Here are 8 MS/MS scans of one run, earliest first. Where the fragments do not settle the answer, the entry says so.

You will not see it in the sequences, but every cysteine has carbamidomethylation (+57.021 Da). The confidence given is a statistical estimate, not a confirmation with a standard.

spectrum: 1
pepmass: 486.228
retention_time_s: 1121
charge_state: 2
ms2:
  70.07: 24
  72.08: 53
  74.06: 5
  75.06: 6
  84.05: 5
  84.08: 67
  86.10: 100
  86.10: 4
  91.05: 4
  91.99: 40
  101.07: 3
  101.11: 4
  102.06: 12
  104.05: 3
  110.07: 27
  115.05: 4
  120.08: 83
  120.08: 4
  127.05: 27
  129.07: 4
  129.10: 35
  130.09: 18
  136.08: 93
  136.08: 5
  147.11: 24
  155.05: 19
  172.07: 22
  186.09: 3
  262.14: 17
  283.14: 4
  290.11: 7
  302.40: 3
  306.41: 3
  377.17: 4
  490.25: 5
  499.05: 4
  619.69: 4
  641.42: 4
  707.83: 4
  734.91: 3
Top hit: GNYFLDDK [fair]
Peak assignments: 86.10 (immonium L/I) | 136.08 (immonium Y) | 120.08 (immonium F) | 84.08 (immonium K-NH3) | 129.10 (y1-H2O) | 147.11 (y1) | 172.07 (b2) | 155.05 (b2-NH3) | 130.09 (y1-NH3) | 262.14 (y2) | 490.25 (y4) | 101.11 (immonium K) | 377.17 (y3)

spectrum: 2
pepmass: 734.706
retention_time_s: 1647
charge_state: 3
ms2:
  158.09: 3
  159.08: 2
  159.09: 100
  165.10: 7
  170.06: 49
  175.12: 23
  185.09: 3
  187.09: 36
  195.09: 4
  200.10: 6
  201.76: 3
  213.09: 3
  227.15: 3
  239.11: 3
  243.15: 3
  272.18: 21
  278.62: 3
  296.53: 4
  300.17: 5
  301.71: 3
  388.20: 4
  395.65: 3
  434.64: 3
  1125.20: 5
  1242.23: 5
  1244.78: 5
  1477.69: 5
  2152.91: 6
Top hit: none found

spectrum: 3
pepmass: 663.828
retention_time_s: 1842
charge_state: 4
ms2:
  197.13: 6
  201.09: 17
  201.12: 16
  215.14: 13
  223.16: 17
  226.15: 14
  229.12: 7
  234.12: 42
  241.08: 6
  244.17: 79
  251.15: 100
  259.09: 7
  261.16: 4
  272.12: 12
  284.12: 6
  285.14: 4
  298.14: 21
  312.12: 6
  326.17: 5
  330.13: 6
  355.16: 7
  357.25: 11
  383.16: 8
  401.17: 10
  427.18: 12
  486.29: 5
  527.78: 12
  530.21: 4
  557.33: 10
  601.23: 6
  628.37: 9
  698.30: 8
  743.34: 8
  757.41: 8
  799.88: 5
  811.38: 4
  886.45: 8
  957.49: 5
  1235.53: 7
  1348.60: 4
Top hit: IHPGEAMDKDLYDLPAEEAAEIPK [good]
Peak assignments: 251.15 (b2) | 244.17 (y2) | 298.14 (int. PAE) | 201.09 (int. EA) | 223.16 (a2) | 201.12 (int. DL-CO) | 226.15 (y2-H2O) | 527.78 (y10(2+)) | 427.18 (int. PAEE) | 272.12 (int. EAA) | 357.25 (y3) | 557.33 (y5) | 401.17 (int. AEEA) | 628.37 (y6) | 757.41 (y7) | 743.34 (b13(2+)) | 886.45 (y8) | 355.16 (int. PGEA) | 229.12 (int. DL) | 259.09 (int. EE) | 601.23 (int. PGEAMD) | 241.08 (int. EE-H2O) | 284.12 (int. PGE) | 312.12 (int. AEE-H2O) | 330.13 (int. AEE) | 799.88 (b14(2+)) | 957.49 (y9) | 486.29 (y4) | 326.17 (int. DLP)

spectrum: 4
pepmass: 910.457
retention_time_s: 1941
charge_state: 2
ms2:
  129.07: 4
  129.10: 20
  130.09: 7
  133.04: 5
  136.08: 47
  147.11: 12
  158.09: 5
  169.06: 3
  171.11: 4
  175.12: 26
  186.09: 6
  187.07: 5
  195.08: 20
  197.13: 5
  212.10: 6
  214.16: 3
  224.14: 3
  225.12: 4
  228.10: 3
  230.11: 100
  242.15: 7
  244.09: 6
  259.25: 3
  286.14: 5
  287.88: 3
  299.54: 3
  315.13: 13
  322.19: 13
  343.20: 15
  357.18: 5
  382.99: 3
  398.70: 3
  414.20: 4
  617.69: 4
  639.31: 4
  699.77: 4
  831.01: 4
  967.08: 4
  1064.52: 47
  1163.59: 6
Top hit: TQLQDAVPMTVGQEFR [good]
Peak assignments: 230.11 (b2) | 1064.52 (y9) | 175.12 (y1) | 343.20 (b3) | 315.13 (int. QDA) | 322.19 (y2) | 242.15 (int. QL) | 1163.59 (y10) | 186.09 (int. GQ) | 244.09 (int. QD) | 212.10 (b2-H2O) | 357.18 (int. LQD) | 197.13 (int. VP) | 286.14 (int. DAV) | 187.07 (int. DA) | 158.09 (y1-NH3) | 171.11 (int. AV) | 639.31 (b6-H2O) | 414.20 (int. QDAV) | 214.16 (int. QL-CO)

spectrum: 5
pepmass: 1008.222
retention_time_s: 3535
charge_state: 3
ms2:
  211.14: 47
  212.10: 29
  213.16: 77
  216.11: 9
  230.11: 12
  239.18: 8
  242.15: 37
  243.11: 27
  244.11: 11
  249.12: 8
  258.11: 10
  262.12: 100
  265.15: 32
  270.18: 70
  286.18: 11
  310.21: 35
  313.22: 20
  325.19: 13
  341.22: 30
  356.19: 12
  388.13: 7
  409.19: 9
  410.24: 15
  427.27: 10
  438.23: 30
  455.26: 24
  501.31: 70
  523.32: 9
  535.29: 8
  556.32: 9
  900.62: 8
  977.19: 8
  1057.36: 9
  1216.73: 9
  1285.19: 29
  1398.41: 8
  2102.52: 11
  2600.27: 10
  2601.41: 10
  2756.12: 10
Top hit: VLGANPLVMTLPIGREDEFVGVVDVLNR [tentative]
Peak assignments: 213.16 (b2) | 270.18 (b3) | 501.31 (y4) | 242.15 (int. LGA) | 310.21 (int. PLV) | 341.22 (b4) | 438.23 (b5-NH3) | 243.11 (int. GAN) | 455.26 (b5) | 313.22 (a4) | 325.19 (int. NPL) | 356.19 (int. LGAN) | 427.27 (a5) | 535.29 (b6-NH3)

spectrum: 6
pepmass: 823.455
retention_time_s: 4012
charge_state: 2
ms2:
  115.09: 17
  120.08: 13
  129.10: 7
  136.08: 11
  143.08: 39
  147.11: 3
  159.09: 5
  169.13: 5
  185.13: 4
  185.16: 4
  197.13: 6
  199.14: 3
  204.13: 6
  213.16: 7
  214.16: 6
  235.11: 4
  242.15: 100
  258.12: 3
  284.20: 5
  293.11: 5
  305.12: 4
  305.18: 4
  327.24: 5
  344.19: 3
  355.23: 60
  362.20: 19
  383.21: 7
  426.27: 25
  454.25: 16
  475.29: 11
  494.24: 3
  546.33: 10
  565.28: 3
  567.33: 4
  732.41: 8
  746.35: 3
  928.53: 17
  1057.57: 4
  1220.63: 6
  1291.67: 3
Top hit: unknown

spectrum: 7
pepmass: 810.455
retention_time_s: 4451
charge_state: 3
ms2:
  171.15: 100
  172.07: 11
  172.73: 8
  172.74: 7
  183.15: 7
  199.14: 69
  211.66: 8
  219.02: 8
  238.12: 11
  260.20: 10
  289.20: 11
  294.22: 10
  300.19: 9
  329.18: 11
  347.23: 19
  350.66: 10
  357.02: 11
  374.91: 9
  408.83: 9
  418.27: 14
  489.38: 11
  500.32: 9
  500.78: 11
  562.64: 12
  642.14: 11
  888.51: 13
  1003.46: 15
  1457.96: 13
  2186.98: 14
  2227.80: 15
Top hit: VVITGMGIVSSIGNNVEEVLASLK [tentative]
Peak assignments: 171.15 (a2) | 199.14 (b2) | 347.23 (y3) | 418.27 (y4) | 888.51 (y8) | 172.07 (int. GN) | 260.20 (y2) | 294.22 (b3-H2O) | 300.19 (int. IVS)

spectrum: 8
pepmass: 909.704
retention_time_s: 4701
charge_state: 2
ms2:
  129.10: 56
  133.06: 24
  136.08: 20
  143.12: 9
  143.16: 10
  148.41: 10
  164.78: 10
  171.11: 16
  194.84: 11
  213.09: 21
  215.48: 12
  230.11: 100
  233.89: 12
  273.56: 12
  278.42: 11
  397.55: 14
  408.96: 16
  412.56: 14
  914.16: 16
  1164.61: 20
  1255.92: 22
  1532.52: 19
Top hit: unidentified

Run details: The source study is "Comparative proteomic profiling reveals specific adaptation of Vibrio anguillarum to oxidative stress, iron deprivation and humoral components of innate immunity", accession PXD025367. Sample species: Vibrio anguillarum. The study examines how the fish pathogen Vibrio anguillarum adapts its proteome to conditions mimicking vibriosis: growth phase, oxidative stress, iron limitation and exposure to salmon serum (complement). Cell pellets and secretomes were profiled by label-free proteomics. Cultures in LB with 2% salt (LBs20) at 25°C harvested at several OD600 values or grown in M9va with salmon serum; pellet and secretome separated, bead homogenization, TCA precipitation, trypsin digestion, nanoLC-MS/MS on Ultimate 3000 with Q Exactive. Digest: trypsin. The mass spectrometer used was Q Exactive, with HCD as the fragmentation method.